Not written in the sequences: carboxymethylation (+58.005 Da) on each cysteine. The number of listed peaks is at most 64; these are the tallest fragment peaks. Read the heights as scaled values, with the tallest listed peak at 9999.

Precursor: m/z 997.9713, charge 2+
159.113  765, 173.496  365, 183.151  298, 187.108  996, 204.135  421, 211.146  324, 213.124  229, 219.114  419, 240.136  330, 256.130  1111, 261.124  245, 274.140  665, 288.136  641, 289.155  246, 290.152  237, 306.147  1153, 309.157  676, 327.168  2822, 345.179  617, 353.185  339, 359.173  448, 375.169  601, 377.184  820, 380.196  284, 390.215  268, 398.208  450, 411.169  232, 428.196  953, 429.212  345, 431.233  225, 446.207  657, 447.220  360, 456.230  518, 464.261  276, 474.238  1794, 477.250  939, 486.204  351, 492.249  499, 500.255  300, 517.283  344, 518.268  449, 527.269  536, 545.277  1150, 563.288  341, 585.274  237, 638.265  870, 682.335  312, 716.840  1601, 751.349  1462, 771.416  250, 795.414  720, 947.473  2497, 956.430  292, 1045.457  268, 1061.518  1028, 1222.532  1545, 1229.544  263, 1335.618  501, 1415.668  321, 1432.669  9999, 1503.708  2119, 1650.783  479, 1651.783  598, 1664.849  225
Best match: SVSAFAPICNPVLCSWGK - 99%
Elemental formula: C89H135N21O27S2
Error: +0.1 ppm
Share of listed intensity explained: 76%
Backbone bonds with an ion: 14 of 17
Protein: S-formylglutathione hydrolase (Esd, Q9R0P3)
Residues: 168-185
Order not shown by the fragments: S1-V2, P11-V12, G17-K18
Fragment assignments: y2 at 204.135, y3 at 390.215, y4 at 477.250, y5 at 638.265, y6 at 751.349, y8 at 947.473, y9 at 1061.518, y10 at 1222.532, y11 at 1335.618, y12 at 1432.669, y12 2+ at 716.840, y13 at 1503.708, y14 at 1650.783, b2 at 187.108, b3 at 274.140, b4 at 345.179, b5 at 492.249, b6 at 563.288, b3-H2O at 256.130, b4-H2O at 327.168, b5-H2O at 474.238, b6-H2O at 545.277, a2 at 159.113, int PI-CO at 183.151, int PI at 211.146, int AF at 219.114, int SAF-H2O at 288.136, int AFA at 290.152, int SAF at 306.147, int SAFA at 377.184, int PICN at 486.204, y14 13C at 1651.783

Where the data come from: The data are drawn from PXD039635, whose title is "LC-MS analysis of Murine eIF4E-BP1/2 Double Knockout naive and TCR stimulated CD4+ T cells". Sample species: Mus musculus. The peptides result from digestion with trypsin. Measured on Orbitrap Fusion.